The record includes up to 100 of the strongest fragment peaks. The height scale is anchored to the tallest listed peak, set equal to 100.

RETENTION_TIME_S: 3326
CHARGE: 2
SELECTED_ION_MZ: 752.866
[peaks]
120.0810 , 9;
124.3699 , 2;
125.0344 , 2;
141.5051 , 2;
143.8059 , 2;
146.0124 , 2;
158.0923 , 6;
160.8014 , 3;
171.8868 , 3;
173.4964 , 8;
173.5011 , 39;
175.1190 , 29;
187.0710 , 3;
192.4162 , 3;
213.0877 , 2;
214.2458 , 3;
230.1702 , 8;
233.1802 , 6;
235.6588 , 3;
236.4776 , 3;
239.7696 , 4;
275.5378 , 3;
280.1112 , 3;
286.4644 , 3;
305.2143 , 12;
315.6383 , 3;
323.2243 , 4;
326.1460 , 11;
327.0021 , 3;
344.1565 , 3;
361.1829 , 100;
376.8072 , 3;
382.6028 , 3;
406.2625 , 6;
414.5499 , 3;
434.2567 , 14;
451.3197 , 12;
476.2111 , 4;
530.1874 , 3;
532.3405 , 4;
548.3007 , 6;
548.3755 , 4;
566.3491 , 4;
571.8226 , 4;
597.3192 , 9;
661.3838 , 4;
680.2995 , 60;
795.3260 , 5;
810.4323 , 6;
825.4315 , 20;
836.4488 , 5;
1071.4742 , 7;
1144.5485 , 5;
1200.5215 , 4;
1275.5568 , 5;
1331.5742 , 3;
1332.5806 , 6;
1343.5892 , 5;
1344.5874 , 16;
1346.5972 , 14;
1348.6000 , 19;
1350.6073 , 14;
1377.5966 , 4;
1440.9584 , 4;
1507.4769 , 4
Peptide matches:
#1 [TMTpro]-EYLDFGDGER [99%]
Modified residues: a TMTpro tag on the N-terminus
Share of listed intensity explained: 51%
Cleavages seen: 7 of 9
What each peak is: y1 175.1190, y3 361.1829, y4 476.2111, y6 680.2995, y7 795.3260, y9 1071.4742, b1 434.2567, b2 597.3192, b4 825.4315, b7 1144.5485, y1-NH3 158.0923, y3-NH3 344.1565, a1 406.2625, int(GE) 187.0710, imm F 120.0810, intact tag 305.2143

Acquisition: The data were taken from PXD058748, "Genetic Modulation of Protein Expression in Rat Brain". The origin of the sample is Rattus norvegicus. Enzymatic digestion was performed using trypsin. Run on Orbitrap Fusion, fragmented with HCD.